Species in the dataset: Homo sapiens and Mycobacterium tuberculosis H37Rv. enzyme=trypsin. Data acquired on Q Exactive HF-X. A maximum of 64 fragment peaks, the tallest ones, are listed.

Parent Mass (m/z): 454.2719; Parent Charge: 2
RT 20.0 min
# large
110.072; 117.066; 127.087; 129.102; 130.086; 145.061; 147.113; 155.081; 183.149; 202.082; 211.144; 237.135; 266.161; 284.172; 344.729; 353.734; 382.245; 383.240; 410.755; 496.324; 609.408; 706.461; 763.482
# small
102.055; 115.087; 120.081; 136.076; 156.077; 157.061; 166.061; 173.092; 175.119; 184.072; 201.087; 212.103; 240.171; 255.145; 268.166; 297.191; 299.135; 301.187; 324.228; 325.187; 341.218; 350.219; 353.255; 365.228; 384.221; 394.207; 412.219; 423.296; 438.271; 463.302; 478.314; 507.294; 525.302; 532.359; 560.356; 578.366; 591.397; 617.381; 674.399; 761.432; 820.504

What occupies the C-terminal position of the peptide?
K, that is, lysine.

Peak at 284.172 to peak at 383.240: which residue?
The residue matching the gap of 99.068 is valine (V), residue mass 99.068.

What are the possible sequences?
- SGGPLIVHK (firm)

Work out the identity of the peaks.
| m/z | ion |
|---|---|
| 110.072 | imm. H |
| 117.066 | a2 |
| 127.087 | internal GP-28 |
| 129.102 | y1-18 |
| 130.086 | y1-17 |
| 145.061 | b2 |
| 147.113 | y1 |
| 155.081 | internal GP |
| 183.149 | internal PL-28 |
| 184.072 | b3-18 |
| 202.082 | b3 |
| 211.144 | internal PL |
| 212.103 | internal GGP |
| 237.135 | internal VH |
| 266.161 | y2-18 |
| 268.166 | internal GPL |
| 284.172 | y2 |
| 299.135 | b4 |
| 324.228 | internal PLI |
| 325.187 | internal GGPL |
| 350.219 | internal IVH |
| 353.734 | y6(2+) |
| 365.228 | y3-18 |
| 382.245 | y7(2+) |
| 383.240 | y3 |
| 384.221 | a5 |
| 394.207 | b5-18 |
| 410.755 | y8(2+) |
| 412.219 | b5 |
| 423.296 | internal PLIV |
| 463.302 | internal LIVH |
| 478.314 | y4-18 |
| 496.324 | y4 |
| 507.294 | b6-18 |
| 525.302 | b6 |
| 560.356 | internal PLIVH |
| 609.408 | y5 |
| 706.461 | y6 |
| 761.432 | b8 |
| 763.482 | y7 |
| 820.504 | y8 |

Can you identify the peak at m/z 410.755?
The peak at m/z 410.755 is the ion y8(2+), which here means the last 8 residues (GGPLIVHK), charge 2+.

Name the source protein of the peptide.
Complement factor B (CFB, P00751, Homo sapiens), residues 699 to 707.

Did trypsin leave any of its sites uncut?
It has none.

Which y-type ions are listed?
y1, y2, y3, y4, y5, y6, y7 and y8.